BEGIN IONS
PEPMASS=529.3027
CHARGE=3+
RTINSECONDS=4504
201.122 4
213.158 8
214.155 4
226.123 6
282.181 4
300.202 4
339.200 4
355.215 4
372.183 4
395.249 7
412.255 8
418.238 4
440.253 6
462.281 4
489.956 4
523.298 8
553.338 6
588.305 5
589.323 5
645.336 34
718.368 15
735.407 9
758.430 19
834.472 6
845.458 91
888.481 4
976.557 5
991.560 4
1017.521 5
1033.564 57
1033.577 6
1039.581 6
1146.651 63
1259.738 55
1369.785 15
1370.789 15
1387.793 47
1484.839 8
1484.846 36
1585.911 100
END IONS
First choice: TPQLIGAAVGYSRPR
Posterior probability: 0.90
Next best: none close
Theoretical neutral mass: 1584.8736 Da | Mass error: +8.0 ppm | Intensity explained: 46% | Backbone bonds with an ion: 7 of 14 | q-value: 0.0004 | Taxon: Xenopus laevis | Residues whose order the peaks leave open: V9-R15
Labelled peaks: {"b4": 440.25, "p-H2O+++": 523.30, "b5": 553.34, "y6-NH3": 718.37, "b8-NH3": 735.41, "y7": 834.47, "y8-NH3": 888.48, "y9": 976.56, "y10": 1033.56, "y11": 1146.65, "y12": 1259.74, "y13-H2O": 1369.79, "y13-NH3": 1370.79, "y13": 1387.79, "y14": 1484.84}

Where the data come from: Source species: Xenopus laevis. Experimental condition: material: chromatin immunoprecipitate from sperm nuclei replicated in egg extract; extract: formaldehyde cross-linked chromatin immunoprecipitation, in-gel tryptic digest. Digestion: trypsin. Acquired on TripleTOF 4600.